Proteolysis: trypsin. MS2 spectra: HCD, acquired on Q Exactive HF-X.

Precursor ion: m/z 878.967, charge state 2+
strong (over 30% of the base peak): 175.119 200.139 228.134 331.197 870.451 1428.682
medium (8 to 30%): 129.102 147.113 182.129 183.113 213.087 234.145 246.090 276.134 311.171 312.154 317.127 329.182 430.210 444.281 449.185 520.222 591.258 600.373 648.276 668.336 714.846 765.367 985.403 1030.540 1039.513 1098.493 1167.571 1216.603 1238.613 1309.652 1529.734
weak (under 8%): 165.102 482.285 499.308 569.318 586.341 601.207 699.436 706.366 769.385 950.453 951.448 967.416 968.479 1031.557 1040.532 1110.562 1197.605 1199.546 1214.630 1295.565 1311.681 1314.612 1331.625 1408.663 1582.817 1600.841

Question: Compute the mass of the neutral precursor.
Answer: 1755.919 Da. Working: subtract the proton mass 1.00728 from the m/z, then multiply by 2.

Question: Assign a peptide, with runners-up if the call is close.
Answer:
1. NMALLSQLYHSPARR (99%)

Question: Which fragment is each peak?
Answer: y1 (175.119), y4 (499.308), y5 (586.341), y10 (1214.630), b2 (246.090), b3 (317.127), b4 (430.210), b14 (1582.817), y4-NH3 (482.285), y5-NH3 (569.318), y6-NH3 (706.366), y10-NH3 (1197.605), p-NH3++ (870.451)
Further peaks fit a co-eluting peptide: QVTPDGESDEVGVIPSK, charge 2, m/z 878.93; its peaks: y1 (147.113), b2 (228.134), y2 (234.145), b3 (329.182), y3 (331.197), y4 (444.281), y6 (600.373), y7 (699.436), y10 (1030.540), y12 (1216.603), y13 (1331.625), y14 (1428.682), y15 (1529.734)